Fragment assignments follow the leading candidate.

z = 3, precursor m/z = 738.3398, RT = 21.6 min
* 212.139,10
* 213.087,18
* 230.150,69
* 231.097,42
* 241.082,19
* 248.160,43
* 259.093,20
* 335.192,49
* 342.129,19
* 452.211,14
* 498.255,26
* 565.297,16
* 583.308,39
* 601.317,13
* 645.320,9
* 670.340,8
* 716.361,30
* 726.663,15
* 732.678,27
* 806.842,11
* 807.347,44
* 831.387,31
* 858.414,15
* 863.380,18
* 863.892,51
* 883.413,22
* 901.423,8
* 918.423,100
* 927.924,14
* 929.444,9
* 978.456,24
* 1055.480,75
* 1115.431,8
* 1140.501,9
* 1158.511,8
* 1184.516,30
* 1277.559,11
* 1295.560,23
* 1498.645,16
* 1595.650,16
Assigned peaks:
248.16  y2
335.19  y3
498.26  y4
645.32  y5
716.36  y6
831.39  y7
918.42  y8
1055.48  y9
1184.52  y10
1498.65  y13
806.84  y14++
863.38  y15++
259.09  b2
601.32  b5
901.42  b8
1158.51  b10
230.15  y2-H2O
1295.56  y11-NH3
1595.65  y14-NH3
241.08  b2-H2O
342.13  b3-H2O
583.31  b5-H2O
883.41  b8-H2O
1140.50  b10-H2O
1277.56  b11-H2O
231.10  a2
Peptide candidates: {"EETKLNADQEHSDAFYSTK": "almost certain, 99%"}
Elemental formula: C94H141N25O37; Calculated monoisotopic mass: 2211.9920 Da; Explained intensity: 73%; Backbone bonds with an ion: 14 of 18; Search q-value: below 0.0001

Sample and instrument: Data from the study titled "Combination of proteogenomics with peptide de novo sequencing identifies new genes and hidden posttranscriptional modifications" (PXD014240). Biological source: Sordaria macrospora. Digest: trypsin.